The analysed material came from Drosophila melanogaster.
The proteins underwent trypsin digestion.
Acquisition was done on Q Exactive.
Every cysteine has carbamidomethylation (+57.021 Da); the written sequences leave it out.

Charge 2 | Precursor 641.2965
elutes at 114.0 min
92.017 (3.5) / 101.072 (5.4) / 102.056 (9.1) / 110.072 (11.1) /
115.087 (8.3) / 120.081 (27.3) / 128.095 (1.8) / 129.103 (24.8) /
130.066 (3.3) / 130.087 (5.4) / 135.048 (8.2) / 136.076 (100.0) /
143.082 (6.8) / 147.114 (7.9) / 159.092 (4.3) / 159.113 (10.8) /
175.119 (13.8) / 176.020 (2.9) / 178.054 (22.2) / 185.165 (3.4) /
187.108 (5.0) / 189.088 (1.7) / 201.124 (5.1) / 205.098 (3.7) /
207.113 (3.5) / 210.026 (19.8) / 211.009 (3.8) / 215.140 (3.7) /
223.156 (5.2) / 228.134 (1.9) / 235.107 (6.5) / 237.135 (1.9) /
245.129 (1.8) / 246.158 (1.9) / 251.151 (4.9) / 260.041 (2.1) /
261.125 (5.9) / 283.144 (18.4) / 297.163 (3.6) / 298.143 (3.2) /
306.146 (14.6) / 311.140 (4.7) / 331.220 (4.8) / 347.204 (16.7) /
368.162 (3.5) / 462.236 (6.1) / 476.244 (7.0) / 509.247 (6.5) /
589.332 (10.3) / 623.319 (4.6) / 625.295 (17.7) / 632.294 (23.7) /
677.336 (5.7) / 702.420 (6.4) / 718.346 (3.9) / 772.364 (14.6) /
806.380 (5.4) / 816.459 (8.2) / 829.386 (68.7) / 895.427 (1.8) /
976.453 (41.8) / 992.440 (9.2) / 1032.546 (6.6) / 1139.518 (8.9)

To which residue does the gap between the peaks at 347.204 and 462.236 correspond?
A difference of 115.032 is observed; it matches aspartate (D), residue mass 115.027.

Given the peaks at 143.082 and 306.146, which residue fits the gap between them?
Observed 163.064, residue mass 163.063, matched to tyrosine (Y).

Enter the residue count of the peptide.
The peptide is 11 residues long.

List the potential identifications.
{"AAYFGFYDTAR": "99%"}

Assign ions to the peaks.
115.087 is a2+; 120.081 is imm(F); 136.076 is imm(Y); 143.082 is b2+; 175.119 is y1+; 205.098 is int FG; 207.113 is int AY-CO; 235.107 is int AY; 246.158 is y2+; 283.144 is int YF-CO; 306.146 is b3+; 311.140 is int YF; 347.204 is y3+; 368.162 is int YFG; 462.236 is y4+; 625.295 is y5+; 632.294 is precursor-H2O++; 772.364 is y6+; 829.386 is y7+; 976.453 is y8+; 1139.518 is y9+

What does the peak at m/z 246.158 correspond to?
For m/z 246.158, the assignment is y2+: the last 2 residues (AR), charge 1+.